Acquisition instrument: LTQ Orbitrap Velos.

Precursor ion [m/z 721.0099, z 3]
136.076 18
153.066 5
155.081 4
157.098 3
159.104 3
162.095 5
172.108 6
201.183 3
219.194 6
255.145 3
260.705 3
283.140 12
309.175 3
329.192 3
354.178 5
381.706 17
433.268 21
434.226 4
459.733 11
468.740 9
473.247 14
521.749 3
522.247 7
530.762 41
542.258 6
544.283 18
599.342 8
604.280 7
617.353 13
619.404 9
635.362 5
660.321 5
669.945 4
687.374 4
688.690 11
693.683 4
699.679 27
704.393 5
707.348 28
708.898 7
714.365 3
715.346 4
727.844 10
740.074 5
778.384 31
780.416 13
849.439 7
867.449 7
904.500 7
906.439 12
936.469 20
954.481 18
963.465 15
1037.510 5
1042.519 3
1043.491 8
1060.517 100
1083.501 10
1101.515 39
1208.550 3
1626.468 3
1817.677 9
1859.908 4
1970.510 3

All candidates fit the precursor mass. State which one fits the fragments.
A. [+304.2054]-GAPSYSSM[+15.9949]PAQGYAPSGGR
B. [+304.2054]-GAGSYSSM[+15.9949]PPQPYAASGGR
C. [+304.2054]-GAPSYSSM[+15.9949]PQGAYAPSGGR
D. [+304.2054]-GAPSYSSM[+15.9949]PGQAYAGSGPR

Answer: D
In terms of matched b and y ions, the counts are 14 for A, 3 for B, 15 for C and 17 for D.

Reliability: 99%
Peak labels: 329.192 y3, 473.247 y5, 544.283 y6, 707.348 y7, 354.178 y7²⁺, 778.384 y8, 906.439 y9, 963.465 y10, 1060.517 y11, 530.762 y11²⁺, 604.280 y12²⁺, 433.268 b2, 617.353 b4, 780.416 b5, 867.449 b6, 954.481 b7, 1101.515 b8, 255.145 y2-NH3, 1043.491 y11-NH3, 522.247 y11-NH3²⁺, 599.342 b4-H2O, 849.439 b6-H2O, 936.469 b7-H2O, 1037.510 b8-CH4SO, 1083.501 b8-H2O, 699.679 parent-CH4SO³⁺, 155.081 int. PG, 283.140 int. PGQ, 136.076 immonium Y